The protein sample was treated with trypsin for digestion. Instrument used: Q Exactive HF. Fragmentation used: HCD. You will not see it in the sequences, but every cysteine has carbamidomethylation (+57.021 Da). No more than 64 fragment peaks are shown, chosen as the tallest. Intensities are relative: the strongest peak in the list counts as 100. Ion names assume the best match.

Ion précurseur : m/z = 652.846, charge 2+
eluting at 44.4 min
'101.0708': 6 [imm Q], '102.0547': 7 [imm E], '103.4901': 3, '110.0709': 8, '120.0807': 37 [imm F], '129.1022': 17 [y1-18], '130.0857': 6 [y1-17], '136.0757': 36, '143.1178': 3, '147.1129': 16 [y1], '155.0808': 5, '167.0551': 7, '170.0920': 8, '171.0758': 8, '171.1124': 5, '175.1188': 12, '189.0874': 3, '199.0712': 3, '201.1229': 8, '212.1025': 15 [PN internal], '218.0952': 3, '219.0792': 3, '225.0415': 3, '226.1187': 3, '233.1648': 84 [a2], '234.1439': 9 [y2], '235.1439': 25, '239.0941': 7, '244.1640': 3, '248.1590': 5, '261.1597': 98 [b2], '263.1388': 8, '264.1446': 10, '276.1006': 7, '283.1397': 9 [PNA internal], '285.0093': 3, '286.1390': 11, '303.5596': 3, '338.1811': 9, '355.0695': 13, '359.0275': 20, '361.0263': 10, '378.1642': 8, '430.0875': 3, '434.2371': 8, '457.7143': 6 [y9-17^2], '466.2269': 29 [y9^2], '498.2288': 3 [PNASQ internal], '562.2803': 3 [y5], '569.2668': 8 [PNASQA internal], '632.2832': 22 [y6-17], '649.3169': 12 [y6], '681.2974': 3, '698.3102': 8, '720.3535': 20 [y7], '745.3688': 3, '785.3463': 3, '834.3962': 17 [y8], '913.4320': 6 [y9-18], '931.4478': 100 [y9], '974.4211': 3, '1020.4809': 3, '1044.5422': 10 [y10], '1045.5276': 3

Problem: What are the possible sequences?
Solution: FLIPNASQAESK
Assignment confidence: 99%

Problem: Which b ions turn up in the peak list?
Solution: b2.

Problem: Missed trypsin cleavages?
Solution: No missed cleavages.

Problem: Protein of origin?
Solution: 14-3-3 protein zeta/delta (YWHAZ, P63104), residues 104 to 115.

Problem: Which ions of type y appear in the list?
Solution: y1, y2, y5, y6, y7, y8, y9 and y10.